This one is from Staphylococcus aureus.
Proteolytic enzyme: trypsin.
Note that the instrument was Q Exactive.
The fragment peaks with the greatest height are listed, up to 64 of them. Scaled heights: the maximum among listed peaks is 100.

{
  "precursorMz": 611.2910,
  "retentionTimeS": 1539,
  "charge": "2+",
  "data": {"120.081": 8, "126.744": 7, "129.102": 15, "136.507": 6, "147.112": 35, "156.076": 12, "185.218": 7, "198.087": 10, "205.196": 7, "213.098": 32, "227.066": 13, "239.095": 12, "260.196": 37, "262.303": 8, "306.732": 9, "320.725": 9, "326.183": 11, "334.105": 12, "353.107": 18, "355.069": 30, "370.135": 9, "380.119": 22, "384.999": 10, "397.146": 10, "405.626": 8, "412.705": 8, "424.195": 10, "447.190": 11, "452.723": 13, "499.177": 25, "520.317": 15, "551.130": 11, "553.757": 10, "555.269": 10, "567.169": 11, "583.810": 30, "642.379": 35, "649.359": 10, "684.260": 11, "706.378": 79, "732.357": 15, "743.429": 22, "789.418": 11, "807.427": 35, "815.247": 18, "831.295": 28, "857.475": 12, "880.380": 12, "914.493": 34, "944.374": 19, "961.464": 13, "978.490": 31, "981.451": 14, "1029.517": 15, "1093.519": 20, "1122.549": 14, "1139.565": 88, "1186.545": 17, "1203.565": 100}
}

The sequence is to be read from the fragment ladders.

Precursor at m/z 611.2910 and 2+, hence neutral mass 1220.567 Da.

y series, reading in from the C-terminus, initial value water plus a proton (19.018):
y1 147.112: +128.094 = K
y2 260.196: +113.084 = L/I
y4 520.317: +260.121 = a gap consistent with L/I + M(+15.99), or P + Y
y5 649.359: +129.042 = E
y6 706.378: +57.019 = G
y7 807.427: +101.049 = T
y9 978.490: +171.063 = a gap consistent with G + N
y10 1093.519: +115.029 = D
Whole peptide (MH+) minus the last y ion: 128.06 = Q

Result: QD<gap 171.063>TGE<gap 260.121>LK, incomplete where a mass is shown. Mass does not tell L from I, so L stands for either.

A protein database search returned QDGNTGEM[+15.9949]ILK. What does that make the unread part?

171.063 = GN (calculated 171.064)
260.121 = M[+15.9949]I (calculated 260.119)
The whole peptide comes to 1220.571 Da, against 1220.567 measured.

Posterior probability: 99%
Explained peaks: y(1)-H2O (129.102); y(1) (147.112); b(2)-NH3 (227.066); y(2) (260.196); int(GEM[+15.9949]) (334.105); b(4)-H2O (397.146); int(GEM[+15.9949]I) (447.190); y(8)-NH3^2 (452.723); b(5)-NH3 (499.177); y(4) (520.317); y(6)-CH4SO (642.379); y(5) (649.359); b(7)-H2O (684.260); y(6) (706.378); y(7)-CH4SO (743.429); y(7)-H2O (789.418); y(7) (807.427); b(8)-H2O (831.295); y(8)-CH4SO (857.475); y(9)-CH4SO (914.493); b(9)-H2O (944.374); y(9)-NH3 (961.464); y(9) (978.490); y(10)-CH4SO (1029.517); y(10) (1093.519)